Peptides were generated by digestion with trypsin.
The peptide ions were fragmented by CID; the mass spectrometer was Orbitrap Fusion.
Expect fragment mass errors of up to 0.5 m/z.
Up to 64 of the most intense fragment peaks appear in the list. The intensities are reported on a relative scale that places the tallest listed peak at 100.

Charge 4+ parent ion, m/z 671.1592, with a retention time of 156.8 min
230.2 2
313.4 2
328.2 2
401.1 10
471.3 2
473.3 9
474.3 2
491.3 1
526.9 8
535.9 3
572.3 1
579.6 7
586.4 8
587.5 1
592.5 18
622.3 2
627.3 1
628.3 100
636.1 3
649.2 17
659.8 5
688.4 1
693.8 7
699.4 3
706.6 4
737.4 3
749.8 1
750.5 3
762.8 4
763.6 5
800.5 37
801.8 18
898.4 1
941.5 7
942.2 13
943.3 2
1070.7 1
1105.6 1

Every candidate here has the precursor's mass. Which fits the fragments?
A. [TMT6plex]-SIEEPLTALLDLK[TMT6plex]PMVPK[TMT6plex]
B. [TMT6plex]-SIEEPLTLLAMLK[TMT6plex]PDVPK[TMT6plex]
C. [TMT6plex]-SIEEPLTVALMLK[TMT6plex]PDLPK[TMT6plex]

A
Matched b and y ions by option: 13 for A, 7 for B and 6 for C.

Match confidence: 0.99
Marked peaks: 473.3 (y2), 800.5 (y5), 401.1 (y5²⁺), 579.6 (y6²⁺), 636.1 (y7²⁺), 693.8 (y8²⁺), 688.4 (b4), 535.9 (b8²⁺), 592.5 (b9²⁺), 649.2 (b10²⁺), 706.6 (b11²⁺), 762.8 (b12²⁺), 941.5 (b13²⁺), 628.3 (b13³⁺), 474.3 (y2 isotope)